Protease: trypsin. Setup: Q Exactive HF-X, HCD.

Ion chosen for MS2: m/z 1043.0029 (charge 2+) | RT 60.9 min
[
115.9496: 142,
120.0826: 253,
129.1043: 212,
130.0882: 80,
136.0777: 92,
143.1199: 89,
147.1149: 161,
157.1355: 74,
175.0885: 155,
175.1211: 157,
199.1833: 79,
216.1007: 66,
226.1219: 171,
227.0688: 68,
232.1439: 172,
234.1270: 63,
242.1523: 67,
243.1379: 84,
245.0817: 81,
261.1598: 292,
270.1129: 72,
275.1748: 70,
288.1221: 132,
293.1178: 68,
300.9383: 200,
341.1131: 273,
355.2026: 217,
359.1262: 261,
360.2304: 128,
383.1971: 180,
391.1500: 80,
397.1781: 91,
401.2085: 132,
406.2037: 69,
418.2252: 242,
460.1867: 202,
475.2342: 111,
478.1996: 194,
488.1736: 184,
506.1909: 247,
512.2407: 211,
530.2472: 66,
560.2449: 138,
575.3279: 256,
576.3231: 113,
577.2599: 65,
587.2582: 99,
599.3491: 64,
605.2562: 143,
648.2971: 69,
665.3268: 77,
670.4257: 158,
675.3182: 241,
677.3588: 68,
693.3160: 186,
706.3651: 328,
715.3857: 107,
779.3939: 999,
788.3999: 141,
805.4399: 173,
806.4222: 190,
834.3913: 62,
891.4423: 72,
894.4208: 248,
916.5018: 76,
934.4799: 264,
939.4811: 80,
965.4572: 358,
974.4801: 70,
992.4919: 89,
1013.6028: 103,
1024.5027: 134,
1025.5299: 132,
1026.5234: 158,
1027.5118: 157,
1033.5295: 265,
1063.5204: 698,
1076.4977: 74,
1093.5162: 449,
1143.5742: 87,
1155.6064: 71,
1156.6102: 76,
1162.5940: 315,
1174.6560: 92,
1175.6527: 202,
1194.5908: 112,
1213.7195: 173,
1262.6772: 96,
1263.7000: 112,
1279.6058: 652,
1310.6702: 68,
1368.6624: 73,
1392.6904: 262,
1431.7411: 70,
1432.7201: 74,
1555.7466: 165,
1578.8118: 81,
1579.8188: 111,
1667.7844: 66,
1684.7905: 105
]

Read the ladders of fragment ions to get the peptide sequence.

The neutral mass calculated from the precursor m/z 1043.0029 and charge 2+ is 2083.991 Da.

y-ion series, C-terminus onward, starting at 19.018 (water plus a proton):
y1 175.1211: +156.1033 = R
y2 232.1439: +57.0228 = G
y3 418.2252: +186.0813 = W
y ion 779.3939: +361.1687 = a gap that this step does not resolve
y ion 894.4208: +115.0269 = D
y ion 965.4572: +71.0364 = A
y ion 1093.5162: +128.0590 = Q
y ion 1279.6058: +186.0896 = W
y ion 1392.6904: +113.0846 = L/I
y ion 1555.7466: +163.0562 = Y
y ion 1684.7905: +129.0439 = E
Interval from the last y ion to the full peptide (MH+): 400.21 = a gap that this step does not resolve

The b series goes from the N-terminus, and its starting value is a proton (1.007):
b ion 288.1221: +287.1148 = perhaps T + W (order unknown)
b ion 401.2085: +113.0864 = L/I
b ion 530.2472: +129.0387 = E
b ion 693.3160: +163.0688 = Y
b ion 992.4919: +299.1759 = perhaps L/I + W (order unknown)
b ion 1667.7844: +675.2925 = a gap that this step does not resolve
MH+ - H2O - last b ion: 399.20 = a gap that this step does not resolve

Partial sequence: [gap 287.1148]LEYLWQAD[gap 361.1687]WGR. L = Leu or Ile.

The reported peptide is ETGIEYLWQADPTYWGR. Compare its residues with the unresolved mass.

287.1148: ETG, 287.112 by calculation
361.1687: PTY, 361.164 by calculation
Total: 2083.964 Da calculated, 2083.991 Da from the precursor.

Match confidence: 0.99
Assigned peaks: 136.0777 [Imm-Y], 175.1211 [y(1)], 232.1439 [y(2)], 270.1129 [b(3)-H2O], 288.1221 [b(3)], 383.1971 [b(4)-H2O], 401.2085 [b(4)], 406.2037 [internal-IEY], 418.2252 [y(3)], 512.2407 [b(5)-H2O], 530.2472 [b(5)], 665.3268 [a(6)], 675.3182 [b(6)-H2O], 693.3160 [b(6)], 779.3939 [y(6)], 788.3999 [b(7)-H2O], 834.3913 [y(13)-NH3^2], 894.4208 [y(7)], 965.4572 [y(8)], 974.4801 [b(8)-H2O], 992.4919 [b(8)], 1076.4977 [y(9)-NH3], 1093.5162 [y(9)], 1279.6058 [y(10)], 1392.6904 [y(11)], 1555.7466 [y(12)], 1667.7844 [b(14)], 1684.7905 [y(13)]